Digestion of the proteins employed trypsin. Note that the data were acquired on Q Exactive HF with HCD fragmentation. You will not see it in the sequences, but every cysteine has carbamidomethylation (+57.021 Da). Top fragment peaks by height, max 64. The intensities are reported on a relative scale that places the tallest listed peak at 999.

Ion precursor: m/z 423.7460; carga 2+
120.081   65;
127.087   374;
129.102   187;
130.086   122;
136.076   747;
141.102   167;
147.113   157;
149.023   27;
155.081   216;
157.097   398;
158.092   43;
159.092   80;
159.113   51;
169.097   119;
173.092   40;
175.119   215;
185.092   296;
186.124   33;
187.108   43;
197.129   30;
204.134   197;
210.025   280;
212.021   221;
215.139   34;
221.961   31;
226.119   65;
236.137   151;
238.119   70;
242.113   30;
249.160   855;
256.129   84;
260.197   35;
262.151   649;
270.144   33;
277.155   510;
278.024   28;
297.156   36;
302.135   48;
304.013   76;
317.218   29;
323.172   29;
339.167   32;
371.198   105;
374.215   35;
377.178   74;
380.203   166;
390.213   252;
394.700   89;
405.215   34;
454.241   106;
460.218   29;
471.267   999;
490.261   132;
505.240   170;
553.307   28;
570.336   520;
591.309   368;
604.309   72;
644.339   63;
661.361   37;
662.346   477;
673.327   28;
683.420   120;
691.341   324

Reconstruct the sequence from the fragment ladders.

A neutral mass of 845.477 Da follows from the precursor at m/z 423.7460 with charge 2+.

y ladder from the C-terminus, baseline water + proton = 19.018:
y1 175.119: +156.101 = R
y3 374.215: +199.096 = a gap, perhaps A + Q
y4 471.267: +97.052 = P
y5 570.336: +99.069 = V
y6 683.420: +113.084 = L/I
Subtract the last y ion from the whole peptide (MH+): 163.06 = Y

What the steps support is YLVP{199.096}R; they leave the rest open. Read L as L or I.

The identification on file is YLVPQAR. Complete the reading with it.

199.096 = QA (calculated 199.096)
Peptide mass: 845.476 Da (calculated).

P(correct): 99%
Annotated peaks: {"136.076": "imm. Y", "158.092": "y1-NH3", "175.119": "y1", "236.137": "y4++", "249.160": "a2", "277.155": "b2", "297.156": "int(PQA)", "374.215": "y3", "454.241": "y4-NH3", "471.267": "y4", "553.307": "y5-NH3", "570.336": "y5", "683.420": "y6"}
Likely also present: GPSVDWGK, 2+, precursor 423.21. Ions: y1 147.113, b2 155.081, y2 204.134, b3 242.113, y3 390.213, y4 505.240, y5 604.309, y6 691.341